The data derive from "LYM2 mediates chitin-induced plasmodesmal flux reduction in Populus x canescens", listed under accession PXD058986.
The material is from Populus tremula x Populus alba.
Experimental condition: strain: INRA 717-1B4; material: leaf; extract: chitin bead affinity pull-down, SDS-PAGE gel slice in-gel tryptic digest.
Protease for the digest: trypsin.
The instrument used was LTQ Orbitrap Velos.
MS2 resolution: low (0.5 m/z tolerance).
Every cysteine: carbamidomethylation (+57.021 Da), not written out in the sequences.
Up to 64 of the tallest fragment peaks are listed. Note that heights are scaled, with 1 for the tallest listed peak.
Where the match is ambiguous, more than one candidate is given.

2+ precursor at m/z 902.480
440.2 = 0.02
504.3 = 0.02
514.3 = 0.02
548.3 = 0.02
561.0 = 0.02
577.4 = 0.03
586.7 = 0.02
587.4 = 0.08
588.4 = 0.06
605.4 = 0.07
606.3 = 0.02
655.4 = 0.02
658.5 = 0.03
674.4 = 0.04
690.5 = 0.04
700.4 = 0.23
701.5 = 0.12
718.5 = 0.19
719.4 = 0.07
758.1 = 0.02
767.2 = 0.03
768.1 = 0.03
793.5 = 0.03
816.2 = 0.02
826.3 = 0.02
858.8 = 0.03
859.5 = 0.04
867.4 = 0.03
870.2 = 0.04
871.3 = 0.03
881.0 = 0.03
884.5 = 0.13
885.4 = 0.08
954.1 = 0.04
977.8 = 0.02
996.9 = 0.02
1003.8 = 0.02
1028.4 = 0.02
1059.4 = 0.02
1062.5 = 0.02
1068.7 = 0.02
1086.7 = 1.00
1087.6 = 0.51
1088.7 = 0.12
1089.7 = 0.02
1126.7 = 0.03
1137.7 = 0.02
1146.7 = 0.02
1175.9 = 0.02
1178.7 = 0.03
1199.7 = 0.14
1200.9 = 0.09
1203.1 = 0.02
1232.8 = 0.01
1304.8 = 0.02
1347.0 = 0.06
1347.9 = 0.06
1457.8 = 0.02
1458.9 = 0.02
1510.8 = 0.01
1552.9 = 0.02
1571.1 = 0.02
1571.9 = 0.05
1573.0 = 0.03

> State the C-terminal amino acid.
Residue: lysine (K).

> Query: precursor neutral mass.
It is 1802.945 Da, since (m/z − 1.00728) × 2 gives that value.

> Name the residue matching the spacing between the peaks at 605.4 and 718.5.
Gap of 113.1 observed, consistent with residue mass 113.1 for leucine or isoleucine (L/I).

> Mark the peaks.
y6 at 658.5, y10 at 1086.7, y11 +I at 1199.7, y13 2+ +WF at 767.2, b5 at 605.4, b6 +I at 718.5, b13 at 1457.8, y10-H2O at 1068.7, b5-H2O at 587.4, b6-H2O at 700.4, b14-H2O at 1552.9, a5 at 577.4, a6 at 690.5, b5 iso1 at 606.3, b6-H2O iso1 at 701.5, b6 iso1 at 719.4, y10 iso1 at 1087.6, y11 iso1 at 1200.9

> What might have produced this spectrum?
GLTWFIPTDDPTLISK
Reliability: 0.99

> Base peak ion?
The ion y10 accounts for m/z 1086.7: the last 10 residues (PTDDPTLISK), charge 1+.

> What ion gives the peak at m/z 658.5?
Ion y6 is the peak at m/z 658.5: the last 6 residues (PTLISK), charge 1+.

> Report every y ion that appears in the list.
y6, y10, y11 and y13.